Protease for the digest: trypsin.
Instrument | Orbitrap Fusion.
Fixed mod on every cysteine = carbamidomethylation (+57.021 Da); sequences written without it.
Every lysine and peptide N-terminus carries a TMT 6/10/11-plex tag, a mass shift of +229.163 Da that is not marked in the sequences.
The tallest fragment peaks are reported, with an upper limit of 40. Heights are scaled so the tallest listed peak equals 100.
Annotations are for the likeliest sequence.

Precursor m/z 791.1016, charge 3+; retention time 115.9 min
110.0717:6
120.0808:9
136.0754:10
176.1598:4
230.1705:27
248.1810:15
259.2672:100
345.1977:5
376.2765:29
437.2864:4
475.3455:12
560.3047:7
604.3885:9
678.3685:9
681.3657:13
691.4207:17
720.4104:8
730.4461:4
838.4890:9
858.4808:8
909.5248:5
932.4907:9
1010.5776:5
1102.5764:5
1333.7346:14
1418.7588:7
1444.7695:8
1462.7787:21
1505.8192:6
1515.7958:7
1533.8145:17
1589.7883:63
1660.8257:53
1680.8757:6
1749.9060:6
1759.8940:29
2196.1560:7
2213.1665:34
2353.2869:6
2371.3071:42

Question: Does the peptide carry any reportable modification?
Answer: No, nothing to report.

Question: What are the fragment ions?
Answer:
2371.3071: precursor+
376.2765: y1+
230.1705: tag ion
1462.7787: b10+
691.4207: y4+
1533.8145: b11+
681.3657: b9++
475.3455: y2+
838.4890: y5+
120.0808: imm(F)
604.3885: y3+
1444.7695: b10-H2O+
1515.7958: b11-H2O+
560.3047: b7++
1680.8757: b12+
1749.9060: b13-H2O+
1505.8192: a11+
1102.5764: b7-NH3+
1010.5776: y7+
909.5248: y6+
730.4461: b4-NH3+

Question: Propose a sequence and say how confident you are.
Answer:
1) TFLREENLETAFSEVK (0.99)

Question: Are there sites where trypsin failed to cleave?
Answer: 1: after R4.

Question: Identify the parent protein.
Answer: 1-phosphofructokinase (fruK, O31714), residues 69 to 84.

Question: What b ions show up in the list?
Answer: b7, b9, b10, b11 and b12.

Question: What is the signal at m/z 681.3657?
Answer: At m/z 681.3657 the ion is b9++, which denotes the first 9 residues (TFLREENLE), charge 2+.